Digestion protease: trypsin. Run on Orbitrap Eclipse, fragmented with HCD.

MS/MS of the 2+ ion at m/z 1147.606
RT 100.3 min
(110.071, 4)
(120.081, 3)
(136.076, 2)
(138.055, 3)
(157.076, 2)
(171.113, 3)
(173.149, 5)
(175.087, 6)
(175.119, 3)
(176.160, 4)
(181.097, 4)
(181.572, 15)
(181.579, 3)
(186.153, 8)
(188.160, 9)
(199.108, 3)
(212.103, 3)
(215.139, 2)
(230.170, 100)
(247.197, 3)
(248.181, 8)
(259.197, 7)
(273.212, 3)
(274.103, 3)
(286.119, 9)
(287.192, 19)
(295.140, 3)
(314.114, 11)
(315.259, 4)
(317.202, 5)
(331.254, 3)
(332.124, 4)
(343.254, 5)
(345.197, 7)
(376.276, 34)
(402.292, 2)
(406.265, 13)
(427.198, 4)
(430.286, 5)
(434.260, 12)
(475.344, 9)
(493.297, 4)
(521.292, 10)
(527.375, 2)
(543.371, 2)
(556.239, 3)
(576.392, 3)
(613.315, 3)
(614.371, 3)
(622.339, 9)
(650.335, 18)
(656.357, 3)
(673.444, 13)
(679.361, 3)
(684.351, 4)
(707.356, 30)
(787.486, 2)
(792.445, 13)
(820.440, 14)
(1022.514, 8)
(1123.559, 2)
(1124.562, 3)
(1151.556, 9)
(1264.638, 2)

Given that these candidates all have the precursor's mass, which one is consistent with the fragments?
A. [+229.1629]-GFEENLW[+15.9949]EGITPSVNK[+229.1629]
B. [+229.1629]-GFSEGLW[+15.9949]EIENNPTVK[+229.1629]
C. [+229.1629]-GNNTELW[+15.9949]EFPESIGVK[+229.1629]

The peptide is [+229.1629]-GFSEGLW[+15.9949]EIENNPTVK[+229.1629] (B).

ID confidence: 90%
Matched peaks: immonium F (120.08); internal-GL (171.11); internal-PT-H2O (181.10); internal-PT (199.11); internal-NP (212.10); tag ion (230.17); a1 (259.20); internal-SEG (274.10); b1 (287.19); internal-W[+15.9949]E-H2O (314.11); internal-W[+15.9949]E (332.12); y1 (376.28); a2 (406.27); b2 (434.26); y2 (475.34); a3 (493.30); b3 (521.29); y3 (576.39); a4 (622.34); b4 (650.34); y4 (673.44); a5 (679.36); b5 (707.36); y5 (787.49); a6 (792.45); b6 (820.44); b7 (1022.51); a8 (1123.56); a8 isotope (1124.56); b8 (1151.56); b9 (1264.64)